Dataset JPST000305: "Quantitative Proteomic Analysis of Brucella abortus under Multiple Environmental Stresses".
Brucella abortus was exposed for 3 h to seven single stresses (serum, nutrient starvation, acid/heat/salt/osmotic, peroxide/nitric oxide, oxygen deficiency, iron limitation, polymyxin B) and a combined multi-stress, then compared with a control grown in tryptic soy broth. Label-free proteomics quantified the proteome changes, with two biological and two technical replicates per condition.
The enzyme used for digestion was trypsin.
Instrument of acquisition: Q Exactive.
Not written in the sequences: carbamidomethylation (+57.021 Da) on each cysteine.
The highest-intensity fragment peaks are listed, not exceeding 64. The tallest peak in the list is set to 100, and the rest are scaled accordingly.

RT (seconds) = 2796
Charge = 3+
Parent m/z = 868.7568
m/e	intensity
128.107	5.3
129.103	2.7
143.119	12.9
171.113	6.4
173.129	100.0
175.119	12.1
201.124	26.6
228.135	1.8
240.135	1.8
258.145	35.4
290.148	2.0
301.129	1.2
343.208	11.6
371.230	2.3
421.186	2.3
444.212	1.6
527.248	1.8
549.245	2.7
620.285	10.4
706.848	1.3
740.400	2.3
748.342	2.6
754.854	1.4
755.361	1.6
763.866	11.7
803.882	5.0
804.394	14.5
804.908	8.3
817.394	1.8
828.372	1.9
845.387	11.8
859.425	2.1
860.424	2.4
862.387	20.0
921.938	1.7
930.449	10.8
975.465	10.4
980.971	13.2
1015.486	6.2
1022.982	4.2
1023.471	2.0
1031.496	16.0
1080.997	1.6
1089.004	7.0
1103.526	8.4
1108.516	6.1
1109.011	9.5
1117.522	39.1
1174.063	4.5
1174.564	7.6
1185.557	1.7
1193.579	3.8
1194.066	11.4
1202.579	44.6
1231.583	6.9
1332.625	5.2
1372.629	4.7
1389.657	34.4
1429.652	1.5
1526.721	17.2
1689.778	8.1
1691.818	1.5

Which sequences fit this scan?
TVGLGDTTGLYHGTQQINQAQMDR
Reliability: 99%

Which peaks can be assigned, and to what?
{"143.12": "GL-CO internal", "171.11": "GL internal", "173.13": "a2", "175.12": "y1", "201.12": "b2", "228.14": "IN internal", "240.14": "b3-H2O", "258.15": "b3", "290.15": "y2", "301.13": "YH internal", "371.23": "b4", "421.19": "y3", "549.25": "y4", "620.29": "y5", "748.34": "y6", "754.85": "y13-H2O²⁺", "755.36": "y13-NH3²⁺", "763.87": "y13²⁺", "845.39": "y14²⁺", "862.39": "y7", "921.94": "y16-NH3²⁺", "930.45": "y16²⁺", "975.47": "y8", "980.97": "y17²⁺", "1022.98": "y18-NH3²⁺", "1031.50": "y18²⁺", "1089.00": "y19²⁺", "1103.53": "y9", "1108.52": "y20-H2O²⁺", "1109.01": "y20-NH3²⁺", "1117.52": "y20²⁺", "1174.06": "y21²⁺", "1174.56": "y21²⁺ isotope", "1193.58": "y22-H2O²⁺", "1194.07": "y22-NH3²⁺", "1202.58": "y22²⁺", "1231.58": "y10", "1332.63": "y11", "1372.63": "y12-NH3", "1389.66": "y12", "1526.72": "y13", "1689.78": "y14"}

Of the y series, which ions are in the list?
y1, y2, y3, y4, y5, y6, y7, y8, y9, y10, y11, y12, y13, y14, y16, y17, y18, y19, y20, y21 and y22.

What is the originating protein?
Cobaltochelatase subunit CobS (BruAb1_1997, Q57AN5), residues 187 to 210.

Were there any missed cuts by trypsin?
Missed sites: 0.

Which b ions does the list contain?
b2, b3 and b4.